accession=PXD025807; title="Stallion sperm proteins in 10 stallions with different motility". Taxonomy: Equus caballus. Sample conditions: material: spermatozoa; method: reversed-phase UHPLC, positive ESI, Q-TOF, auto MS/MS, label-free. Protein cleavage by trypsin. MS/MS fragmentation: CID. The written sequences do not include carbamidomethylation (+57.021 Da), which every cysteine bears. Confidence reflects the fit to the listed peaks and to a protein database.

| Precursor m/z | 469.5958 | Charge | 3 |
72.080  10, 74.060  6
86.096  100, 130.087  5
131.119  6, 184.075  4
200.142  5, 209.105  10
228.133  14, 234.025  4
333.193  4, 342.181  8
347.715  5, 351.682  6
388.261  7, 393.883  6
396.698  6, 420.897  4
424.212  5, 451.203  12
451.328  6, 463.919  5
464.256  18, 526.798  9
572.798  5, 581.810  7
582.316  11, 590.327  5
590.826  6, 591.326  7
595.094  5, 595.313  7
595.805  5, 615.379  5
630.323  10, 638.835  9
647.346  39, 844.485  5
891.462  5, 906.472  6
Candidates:
- LNQAHVEVQQLK [98%]
Mods: none | Mass error: -1.6 ppm | Bond coverage: 6 of 11 | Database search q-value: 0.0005 | Protein: Outer dense fiber protein 2 (ODF2, A0A3Q2H439) | Position in protein: 605-616 | Organism: Equus caballus | Neutral mass: 1405.766 Da | Order not shown by the fragments: Q3-E7, Q10-L11
Annotation: 86.096 (imm L/I), 647.346 (y11++), 228.133 (b2), 451.203 (int NQAH), 72.080 (imm V), 638.835 (y11-NH3++), 581.810 (y10-NH3++), 591.326 (y10++ iso2), 388.261 (y3), 396.698 (b7++), 74.060 (y1++), 590.826 (y10++ iso1), 393.883 (y10+++), 615.379 (y5), 590.327 (y10++), 891.462 (b8), 463.919 (parent-NH3+++), 200.142 (a2), 130.087 (y1-NH3)